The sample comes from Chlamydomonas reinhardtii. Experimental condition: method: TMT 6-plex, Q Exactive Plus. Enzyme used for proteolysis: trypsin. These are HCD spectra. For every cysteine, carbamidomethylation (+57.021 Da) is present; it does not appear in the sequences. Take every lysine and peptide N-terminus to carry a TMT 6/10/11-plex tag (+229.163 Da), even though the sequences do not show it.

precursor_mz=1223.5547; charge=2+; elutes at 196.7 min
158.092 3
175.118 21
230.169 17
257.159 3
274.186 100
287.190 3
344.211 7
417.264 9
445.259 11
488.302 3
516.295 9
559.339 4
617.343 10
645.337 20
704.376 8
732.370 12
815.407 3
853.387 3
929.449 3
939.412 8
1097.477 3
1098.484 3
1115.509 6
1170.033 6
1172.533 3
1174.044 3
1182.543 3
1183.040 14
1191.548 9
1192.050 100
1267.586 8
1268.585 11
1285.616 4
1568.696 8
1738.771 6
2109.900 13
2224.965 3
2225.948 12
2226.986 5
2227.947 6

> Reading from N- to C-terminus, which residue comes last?
Arginine (R).

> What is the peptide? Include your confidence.
GGTAESM[+15.9949]GGGEGLGTSYGNEDVR
Confidence: confident

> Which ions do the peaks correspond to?
158.09: y1-NH3 | 175.12: y1 | 230.17: whole tag | 257.16: y2-NH3 | 274.19: y2 | 287.19: b1 | 344.21: b2 | 417.26: a3 | 445.26: b3 | 488.30: a4 | 516.30: b4 | 617.34: a5 | 645.34: b5 | 704.38: a6 | 732.37: b6 | 815.41: b7-CH4SO | 929.45: b9-CH4SO | 939.41: y8 | 1097.48: y10 | 1098.48: y10 13C | 1115.51: b11-CH4SO | 1172.53: b12-CH4SO | 1191.55: p-CH4SO^2 | 1267.59: y12 | 1268.59: y12 13C | 1285.62: b13-CH4SO

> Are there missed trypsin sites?
No, none.

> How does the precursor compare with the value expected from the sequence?
By calculation the m/z is 1223.5531, which means an error of +1.3 ppm.

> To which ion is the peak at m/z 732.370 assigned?
Peak m/z 732.370 -> b6: the first 6 residues (GGTAES), charge 1+.